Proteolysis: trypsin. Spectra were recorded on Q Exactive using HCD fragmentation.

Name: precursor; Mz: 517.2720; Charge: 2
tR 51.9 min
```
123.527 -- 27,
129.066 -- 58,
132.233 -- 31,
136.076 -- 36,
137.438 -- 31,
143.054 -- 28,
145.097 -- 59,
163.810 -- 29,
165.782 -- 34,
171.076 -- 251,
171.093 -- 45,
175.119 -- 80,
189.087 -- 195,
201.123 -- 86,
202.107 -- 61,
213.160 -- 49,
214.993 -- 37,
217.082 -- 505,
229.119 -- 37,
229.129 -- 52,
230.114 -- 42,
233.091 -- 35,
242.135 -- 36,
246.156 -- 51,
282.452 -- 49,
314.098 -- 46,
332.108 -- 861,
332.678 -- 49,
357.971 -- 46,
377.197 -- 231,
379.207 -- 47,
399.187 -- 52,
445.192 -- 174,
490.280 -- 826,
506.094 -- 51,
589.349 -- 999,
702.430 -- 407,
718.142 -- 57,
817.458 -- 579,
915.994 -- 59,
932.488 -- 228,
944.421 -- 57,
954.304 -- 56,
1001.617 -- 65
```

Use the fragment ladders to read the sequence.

With m/z 517.2720 and charge 2+, the precursor has a neutral mass of 1032.529 Da.

Take water plus a proton (19.018) as the start and read the y series from the C-terminus:
y1 175.119: +156.101 = R
y2 246.156: +71.037 = A
y3 377.197: +131.041 = M
y4 490.280: +113.083 = L/I
y5 589.349: +99.069 = V
y6 702.430: +113.081 = L/I
y7 817.458: +115.028 = D
y8 932.488: +115.030 = D
From the last y ion up to MH+: 101.05 = T

b ladder from the N-terminus, baseline proton = 1.007:
b2 217.082: +216.075 = a gap that may be C + L/I, or D + T, or E + S (this step gives no order)
b3 332.108: +115.026 = D
b4 445.192: +113.084 = L/I

TDDLVIMAR matches; calculated mass 1032.527 Da. The mass differences alone cannot distinguish L from I.

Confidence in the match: 99%
Peak assignments: 589.349 [y5]; 332.108 [b3]; 490.280 [y4]; 817.458 [y7]; 217.082 [b2]; 702.430 [y6]; 377.197 [y3]; 932.488 [y8]; 189.087 [a2]; 445.192 [b4]; 201.123 [int DL-CO]; 175.119 [y1]; 229.129 [y2-NH3]; 246.156 [y2]; 213.160 [int LV]; 314.098 [b3-H2O]; 229.119 [int DL]